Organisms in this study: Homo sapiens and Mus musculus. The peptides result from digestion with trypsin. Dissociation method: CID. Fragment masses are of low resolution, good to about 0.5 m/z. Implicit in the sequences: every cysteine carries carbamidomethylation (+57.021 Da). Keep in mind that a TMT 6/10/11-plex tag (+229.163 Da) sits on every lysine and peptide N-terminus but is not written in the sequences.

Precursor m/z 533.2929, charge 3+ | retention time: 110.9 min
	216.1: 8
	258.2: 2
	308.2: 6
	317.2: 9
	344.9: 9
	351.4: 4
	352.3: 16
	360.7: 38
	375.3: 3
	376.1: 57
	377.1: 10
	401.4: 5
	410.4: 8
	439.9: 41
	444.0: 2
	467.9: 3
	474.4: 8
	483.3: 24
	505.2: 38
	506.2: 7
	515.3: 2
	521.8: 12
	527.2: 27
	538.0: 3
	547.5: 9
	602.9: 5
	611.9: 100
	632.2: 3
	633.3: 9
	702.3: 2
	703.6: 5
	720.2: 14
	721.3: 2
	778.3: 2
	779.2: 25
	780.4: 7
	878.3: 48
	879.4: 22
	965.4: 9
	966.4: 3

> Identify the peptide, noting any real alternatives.
WDTFVSQEK - almost certain

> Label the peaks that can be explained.
376.1: y1+ +K, 505.2: y2+ +E, 633.3: y3+ +Q, 317.2: y3++, 720.2: y4+ +S, 360.7: y4++, 410.4: y5++ +V, 632.2: b3+ +WDT, 779.2: b4+ +F, 878.3: b5+ +V, 439.9: b5++, 965.4: b6+ +S, 483.3: b6++, 547.5: b7++ +Q, 611.9: b8++ +E, 702.3: y4-H2O+, 474.4: b6-H2O++, 602.9: b8-H2O++, 527.2: precursor-H2O+++, 377.1: y1+ isotope, 506.2: y2+ isotope, 721.3: y4+ isotope, 780.4: b4+ isotope, 879.4: b5+ isotope

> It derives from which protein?
Adenylate kinase isoenzyme 5 (AK5, Q9Y6K8, Homo sapiens), residues 56 to 64 (other genes whose proteins hold it: 1).

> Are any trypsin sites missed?
No missed sites.

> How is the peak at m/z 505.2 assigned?
m/z 505.2 represents y2+, namely the last 2 residues (EK), charge 1+.

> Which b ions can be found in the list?
b3, b4, b5, b6, b7 and b8.